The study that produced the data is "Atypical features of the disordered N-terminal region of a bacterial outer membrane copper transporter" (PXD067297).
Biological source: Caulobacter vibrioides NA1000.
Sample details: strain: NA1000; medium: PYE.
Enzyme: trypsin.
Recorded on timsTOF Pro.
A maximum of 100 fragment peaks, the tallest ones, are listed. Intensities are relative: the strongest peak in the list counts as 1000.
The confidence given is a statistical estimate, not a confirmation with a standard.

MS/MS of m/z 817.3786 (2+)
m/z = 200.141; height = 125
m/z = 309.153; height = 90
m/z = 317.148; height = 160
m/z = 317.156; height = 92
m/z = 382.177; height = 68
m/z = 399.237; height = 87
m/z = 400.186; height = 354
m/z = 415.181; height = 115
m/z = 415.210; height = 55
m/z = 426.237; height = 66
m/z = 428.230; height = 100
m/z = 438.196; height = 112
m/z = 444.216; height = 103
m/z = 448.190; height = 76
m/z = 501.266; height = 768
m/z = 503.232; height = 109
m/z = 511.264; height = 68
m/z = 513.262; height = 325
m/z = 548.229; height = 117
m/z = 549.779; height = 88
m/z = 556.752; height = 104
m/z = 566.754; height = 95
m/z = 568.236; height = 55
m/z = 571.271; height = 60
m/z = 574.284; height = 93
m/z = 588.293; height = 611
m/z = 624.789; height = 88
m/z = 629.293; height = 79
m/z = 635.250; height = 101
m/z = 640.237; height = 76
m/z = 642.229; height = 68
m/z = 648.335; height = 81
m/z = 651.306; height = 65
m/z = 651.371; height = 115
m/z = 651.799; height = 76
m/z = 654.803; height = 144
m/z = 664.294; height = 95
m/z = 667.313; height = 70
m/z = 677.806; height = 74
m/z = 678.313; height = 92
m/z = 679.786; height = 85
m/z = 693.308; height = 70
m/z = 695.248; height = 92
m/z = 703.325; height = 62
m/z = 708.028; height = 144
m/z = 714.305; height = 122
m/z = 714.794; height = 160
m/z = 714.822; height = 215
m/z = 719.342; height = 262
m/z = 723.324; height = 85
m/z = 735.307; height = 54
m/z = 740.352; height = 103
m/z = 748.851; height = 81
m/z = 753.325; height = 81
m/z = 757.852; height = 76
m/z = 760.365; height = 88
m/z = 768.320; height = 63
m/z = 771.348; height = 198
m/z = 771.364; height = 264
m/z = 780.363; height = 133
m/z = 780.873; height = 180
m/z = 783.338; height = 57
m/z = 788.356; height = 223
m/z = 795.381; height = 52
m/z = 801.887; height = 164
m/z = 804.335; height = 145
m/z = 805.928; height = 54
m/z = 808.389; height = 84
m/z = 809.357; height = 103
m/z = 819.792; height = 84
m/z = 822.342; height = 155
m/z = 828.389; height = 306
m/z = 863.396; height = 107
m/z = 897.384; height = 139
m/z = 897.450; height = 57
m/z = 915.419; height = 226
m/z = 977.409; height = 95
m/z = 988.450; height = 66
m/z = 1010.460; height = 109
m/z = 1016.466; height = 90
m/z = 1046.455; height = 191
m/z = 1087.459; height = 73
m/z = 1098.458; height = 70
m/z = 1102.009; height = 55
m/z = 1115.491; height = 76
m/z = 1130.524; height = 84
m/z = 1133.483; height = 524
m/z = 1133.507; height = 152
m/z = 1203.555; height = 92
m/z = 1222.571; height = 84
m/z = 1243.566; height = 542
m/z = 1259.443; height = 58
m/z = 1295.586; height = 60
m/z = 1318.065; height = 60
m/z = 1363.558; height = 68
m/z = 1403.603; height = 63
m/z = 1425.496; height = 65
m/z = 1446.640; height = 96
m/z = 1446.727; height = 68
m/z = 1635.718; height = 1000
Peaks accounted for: y5+ = 501.266, y6+ +S = 588.293, y7+ +M = 719.342, y9+ +GS = 863.396, y10+ +F = 1010.460, b7+ = 771.364, b8+ +G = 828.389, b9+ +S = 915.419, b10+ +M = 1046.455, b11+ +S = 1133.483, y6-NH3+ = 571.271, y8-H2O+ = 788.356, y12-H2O+ = 1203.555, b11-H2O+ = 1115.491, parent-H2O++ = 808.389, PPN internal = 309.153, PTNI internal = 426.237, EPPN internal = 438.196
Shortlist: {"SVEPPNFGSMSPTNIG": "very likely"}
PTMs: none | Chemical formula: C70H108N18O25S | Monoisotopic mass: 1632.7454 Da | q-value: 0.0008 | Protein match: TonB dependent receptor (CCNA_03615, A0A0H3CDK2) | Species: Caulobacter vibrioides | Termini: one end was not made by the enzyme | Order not shown by the fragments: S1-N6, P12-G16